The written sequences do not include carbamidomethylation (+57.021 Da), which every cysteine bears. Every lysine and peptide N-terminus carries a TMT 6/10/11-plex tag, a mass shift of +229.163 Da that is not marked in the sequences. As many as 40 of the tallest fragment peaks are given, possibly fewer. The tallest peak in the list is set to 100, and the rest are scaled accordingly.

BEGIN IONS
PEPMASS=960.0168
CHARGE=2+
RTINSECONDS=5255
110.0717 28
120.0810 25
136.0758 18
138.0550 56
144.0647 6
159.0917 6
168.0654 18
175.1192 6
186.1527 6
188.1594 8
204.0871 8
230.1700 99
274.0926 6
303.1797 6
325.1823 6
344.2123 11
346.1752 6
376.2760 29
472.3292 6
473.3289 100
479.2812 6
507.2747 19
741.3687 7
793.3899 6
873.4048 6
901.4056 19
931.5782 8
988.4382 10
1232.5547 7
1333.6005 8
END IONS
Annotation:
| m/z | ion |
|---|---|
| 376.2760 | y1 |
| 473.3289 | y2 |
| 931.5782 | y6 |
| 344.2123 | b1 |
| 507.2747 | b2 |
| 741.3687 | b4 |
| 901.4056 | b5 |
| 988.4382 | b6 |
| 1232.5547 | b8 |
| 1333.6005 | b9 |
| 479.2812 | a2 |
| 873.4048 | a5 |
| 346.1752 | int(PFT) |
| 120.0810 | imm. F |
| 136.0758 | imm. Y |
| 230.1700 | intact tag |
First choice: NYFSCSPFTIPK
Estimated probability: 99%
Lower-ranked matches: -
Bond coverage: 9 of 11
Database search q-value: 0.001
Stretches of unproven order: F3-S4, P7-F8

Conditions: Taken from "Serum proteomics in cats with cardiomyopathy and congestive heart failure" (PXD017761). The sample material stems from Felis catus. The study looks for serum protein biomarkers of feline primary cardiomyopathy with congestive heart failure. Serum from cats with cardiomyopathy and congestive heart failure, cats with asymptomatic cardiomyopathy and healthy cats was compared by TMT-based quantitative proteomics. Each run is a TMT sixplex pool of five samples plus a pooled internal standard. Recorded for this sample: material: serum. The proteins had been digested by trypsin. The peptides were measured on Q Exactive.